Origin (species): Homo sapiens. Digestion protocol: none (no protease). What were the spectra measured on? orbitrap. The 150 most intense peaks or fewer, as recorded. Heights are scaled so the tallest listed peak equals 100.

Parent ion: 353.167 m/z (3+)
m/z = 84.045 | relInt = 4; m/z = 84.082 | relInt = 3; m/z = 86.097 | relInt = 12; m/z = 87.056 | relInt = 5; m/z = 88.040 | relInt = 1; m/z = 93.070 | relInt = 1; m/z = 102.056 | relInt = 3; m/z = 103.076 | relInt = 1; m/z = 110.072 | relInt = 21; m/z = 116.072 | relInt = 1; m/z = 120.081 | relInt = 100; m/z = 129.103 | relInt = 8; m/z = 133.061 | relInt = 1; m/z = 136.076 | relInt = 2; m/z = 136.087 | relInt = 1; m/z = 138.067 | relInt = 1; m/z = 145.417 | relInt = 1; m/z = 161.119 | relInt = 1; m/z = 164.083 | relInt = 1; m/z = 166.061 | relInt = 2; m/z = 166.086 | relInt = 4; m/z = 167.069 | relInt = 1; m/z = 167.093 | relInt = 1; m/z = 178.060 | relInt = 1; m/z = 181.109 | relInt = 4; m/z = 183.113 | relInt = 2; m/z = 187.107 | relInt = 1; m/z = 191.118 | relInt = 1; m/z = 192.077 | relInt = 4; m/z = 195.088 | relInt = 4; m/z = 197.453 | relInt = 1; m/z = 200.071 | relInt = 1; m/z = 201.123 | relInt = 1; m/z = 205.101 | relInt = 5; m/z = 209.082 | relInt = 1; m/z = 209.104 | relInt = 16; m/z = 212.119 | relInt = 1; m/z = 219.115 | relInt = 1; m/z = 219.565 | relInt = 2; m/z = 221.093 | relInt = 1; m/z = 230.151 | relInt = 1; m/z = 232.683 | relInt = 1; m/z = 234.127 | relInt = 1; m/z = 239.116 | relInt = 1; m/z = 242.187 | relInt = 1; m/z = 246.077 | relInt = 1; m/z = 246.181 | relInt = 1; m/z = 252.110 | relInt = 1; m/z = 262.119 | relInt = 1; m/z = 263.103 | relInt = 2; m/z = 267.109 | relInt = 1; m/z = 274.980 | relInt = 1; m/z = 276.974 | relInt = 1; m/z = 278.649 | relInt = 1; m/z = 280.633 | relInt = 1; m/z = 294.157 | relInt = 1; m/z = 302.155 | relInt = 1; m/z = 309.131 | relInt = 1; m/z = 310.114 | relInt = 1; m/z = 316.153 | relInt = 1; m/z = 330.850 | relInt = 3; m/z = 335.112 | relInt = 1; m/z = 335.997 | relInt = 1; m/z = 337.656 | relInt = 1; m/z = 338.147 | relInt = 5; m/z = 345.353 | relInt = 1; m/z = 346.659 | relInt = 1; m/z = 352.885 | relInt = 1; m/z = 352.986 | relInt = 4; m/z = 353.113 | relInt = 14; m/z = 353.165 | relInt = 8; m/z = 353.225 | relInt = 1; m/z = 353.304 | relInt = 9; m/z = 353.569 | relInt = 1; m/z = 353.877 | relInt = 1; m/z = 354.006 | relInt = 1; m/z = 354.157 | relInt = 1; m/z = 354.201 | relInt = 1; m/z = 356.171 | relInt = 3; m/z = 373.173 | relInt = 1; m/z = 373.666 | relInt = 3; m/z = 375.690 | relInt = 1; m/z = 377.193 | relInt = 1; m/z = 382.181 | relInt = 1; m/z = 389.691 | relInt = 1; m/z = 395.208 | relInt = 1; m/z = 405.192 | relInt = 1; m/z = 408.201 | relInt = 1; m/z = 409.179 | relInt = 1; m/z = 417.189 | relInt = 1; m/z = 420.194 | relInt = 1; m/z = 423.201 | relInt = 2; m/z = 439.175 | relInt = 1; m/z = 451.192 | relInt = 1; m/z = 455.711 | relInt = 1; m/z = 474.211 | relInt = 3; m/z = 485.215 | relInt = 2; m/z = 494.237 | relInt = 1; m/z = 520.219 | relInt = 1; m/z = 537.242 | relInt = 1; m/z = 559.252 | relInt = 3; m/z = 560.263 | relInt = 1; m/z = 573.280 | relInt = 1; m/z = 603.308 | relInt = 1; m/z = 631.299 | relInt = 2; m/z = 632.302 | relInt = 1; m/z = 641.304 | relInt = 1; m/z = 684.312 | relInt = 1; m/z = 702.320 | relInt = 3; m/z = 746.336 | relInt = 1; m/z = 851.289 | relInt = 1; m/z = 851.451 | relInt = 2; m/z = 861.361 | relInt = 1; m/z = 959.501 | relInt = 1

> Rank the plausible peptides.
* FAHEVGHNF (confidence 0.99)

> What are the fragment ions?
120.08 = imm. F, 110.07 = imm. H, 209.10 = int. AH, 353.17 = precursor+++, 338.15 = int. AHE, 87.06 = imm. N, 195.09 = int. GH, 84.05 = imm. E-H2O, 181.11 = int. AH-CO, 166.09 = y1, 102.06 = imm. E, 702.32 = y6, 356.17 = b3, 474.21 = y4, 423.20 = int. HEVG, 263.10 = y2-NH3, 485.22 = b4, 294.16 = int. VGH, 455.71 = y8++, 309.13 = int. GHN, 641.30 = b6, 417.19 = y3, 684.31 = y6-H2O, 252.11 = int. HN, 408.20 = int. VGHN, 267.11 = int. HE, 191.12 = a2, 420.19 = y7++, 573.28 = y5, 219.12 = b2, 262.12 = y2-H2O, 239.12 = int. HE-CO, 167.09 = int. GH-CO

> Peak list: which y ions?
y1, y3, y4, y5, y6, y7 and y8.

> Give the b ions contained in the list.
b2, b3, b4 and b6.

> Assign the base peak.
The ion imm. F gives the peak at m/z 120.081; it corresponds to the immonium ion of phenylalanine.